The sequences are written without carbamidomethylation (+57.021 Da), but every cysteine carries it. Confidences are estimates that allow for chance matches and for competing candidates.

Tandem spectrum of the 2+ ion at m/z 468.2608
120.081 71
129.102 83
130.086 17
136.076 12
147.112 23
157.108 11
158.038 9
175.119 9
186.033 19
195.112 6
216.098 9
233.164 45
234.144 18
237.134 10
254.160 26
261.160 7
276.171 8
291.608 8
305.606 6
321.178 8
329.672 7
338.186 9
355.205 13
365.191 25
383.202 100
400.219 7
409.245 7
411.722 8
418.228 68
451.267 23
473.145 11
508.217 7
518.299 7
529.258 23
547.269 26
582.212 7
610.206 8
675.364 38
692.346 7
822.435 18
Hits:
- LFKEPSSK 99%
Chemical formula: C43H70N10O13
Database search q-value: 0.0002
Species: Mus musculus
Measured neutral mass: 934.507 Da
Assignments:
120.081 71 imm. F
129.102 83 y1-H2O
130.086 17 y1-NH3
136.076 12 ?
147.112 23 y1
157.108 11 ?
158.038 9 ?
175.119 9 ?
186.033 19 ?
195.112 6 ?
216.098 9 ?
233.164 45 a2
234.144 18 y2
237.134 10 ?
254.160 26 ?
261.160 7 b2
276.171 8 int(FK)
291.608 8 ?
305.606 6 ?
321.178 8 y3
329.672 7 y6-NH3 2+
338.186 9 y6 2+
355.205 13 ?
365.191 25 ?
383.202 100 ?
400.219 7 y4-H2O
409.245 7 ?
411.722 8 y7 2+
418.228 68 y4
451.267 23 ?
473.145 11 ?
508.217 7 ?
518.299 7 b4
529.258 23 y5-H2O
547.269 26 y5
582.212 7 ?
610.206 8 ?
675.364 38 y6
692.346 7 ?
822.435 18 y7

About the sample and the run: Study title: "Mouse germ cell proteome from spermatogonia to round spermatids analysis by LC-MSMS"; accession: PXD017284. The material is from Mus musculus. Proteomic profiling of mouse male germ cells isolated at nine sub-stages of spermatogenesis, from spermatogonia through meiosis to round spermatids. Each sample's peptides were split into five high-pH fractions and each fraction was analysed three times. Experimental condition: material: male germ cells; fraction: fraction 3. The protease used was trypsin. These are HCD spectra acquired on Q Exactive HF.